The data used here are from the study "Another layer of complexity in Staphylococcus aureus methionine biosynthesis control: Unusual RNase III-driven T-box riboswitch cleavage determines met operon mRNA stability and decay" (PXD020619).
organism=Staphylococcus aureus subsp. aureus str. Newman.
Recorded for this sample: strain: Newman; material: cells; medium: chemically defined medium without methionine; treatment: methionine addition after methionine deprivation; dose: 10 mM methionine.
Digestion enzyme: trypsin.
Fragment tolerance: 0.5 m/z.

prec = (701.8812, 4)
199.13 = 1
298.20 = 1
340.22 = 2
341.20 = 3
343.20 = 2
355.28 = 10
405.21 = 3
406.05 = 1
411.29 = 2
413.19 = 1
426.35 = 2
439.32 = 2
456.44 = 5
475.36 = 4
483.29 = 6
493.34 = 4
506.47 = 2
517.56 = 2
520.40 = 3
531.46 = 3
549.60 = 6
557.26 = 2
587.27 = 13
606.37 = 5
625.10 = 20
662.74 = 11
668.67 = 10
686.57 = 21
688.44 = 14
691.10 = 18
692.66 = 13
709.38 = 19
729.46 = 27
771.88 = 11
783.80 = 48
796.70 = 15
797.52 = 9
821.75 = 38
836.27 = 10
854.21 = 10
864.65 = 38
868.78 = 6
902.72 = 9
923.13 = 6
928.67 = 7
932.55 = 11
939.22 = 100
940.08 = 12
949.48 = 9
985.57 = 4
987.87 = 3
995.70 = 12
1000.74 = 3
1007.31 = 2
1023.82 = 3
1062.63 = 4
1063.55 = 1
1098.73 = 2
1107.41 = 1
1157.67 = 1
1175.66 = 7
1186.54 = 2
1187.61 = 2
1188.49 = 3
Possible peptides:
1. R(+10.01)VNELYEALLNVGC(+57.02)ITR(+10.01)PFPTGVR(+10.01)	probable
Modifications: a heavy SILAC label on R1, carbamidomethylation on C14, a heavy SILAC label on R17 and a heavy SILAC label on R24
Formula: C105[13C]18H200N24[15N]12O35S
Calculated mass: 2803.4946 Da
Precursor mass error: +0.4 ppm
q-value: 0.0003
Protein's organism: Staphylococcus aureus
Neutral mass: 2803.496 Da
Stretches of unproven order: R1-A8, L10-V12, I15-T16, F19-T21, G22-R24
Identified fragments:
199.13 = 1 "?"
298.20 = 1 "?"
340.22 = 2 "?"
341.20 = 3 "y3"
343.20 = 2 "?"
355.28 = 10 "?"
405.21 = 3 "?"
406.05 = 1 "?"
411.29 = 2 "?"
413.19 = 1 "?"
426.35 = 2 "?"
439.32 = 2 "?"
456.44 = 5 "?"
475.36 = 4 "y8++"
483.29 = 6 "?"
493.34 = 4 "b8++"
506.47 = 2 "?"
517.56 = 2 "?"
520.40 = 3 "?"
531.46 = 3 "?"
549.60 = 6 "?"
557.26 = 2 "?"
587.27 = 13 "?"
606.37 = 5 "?"
625.10 = 20 "?"
662.74 = 11 "y11++"
668.67 = 10 "?"
686.57 = 21 "y6"
688.44 = 14 "?"
691.10 = 18 "y12++"
692.66 = 13 "?"
709.38 = 19 "?"
729.46 = 27 "?"
771.88 = 11 "?"
783.80 = 48 "y7"
796.70 = 15 "?"
797.52 = 9 "?"
821.75 = 38 "b14++"
836.27 = 10 "?"
854.21 = 10 "y15++"
864.65 = 38 "?"
868.78 = 6 "?"
902.72 = 9 "?"
923.13 = 6 "?"
928.67 = 7 "b16++"
932.55 = 11 "y8-NH3"
939.22 = 100 "?"
940.08 = 12 "?"
949.48 = 9 "y8"
985.57 = 4 "b8"
987.87 = 3 "?"
995.70 = 12 "?"
1000.74 = 3 "?"
1007.31 = 2 "?"
1023.82 = 3 "?"
1062.63 = 4 "?"
1063.55 = 1 "?"
1098.73 = 2 "?"
1107.41 = 1 "?"
1157.67 = 1 "?"
1175.66 = 7 "?"
1186.54 = 2 "?"
1187.61 = 2 "?"
1188.49 = 3 "?"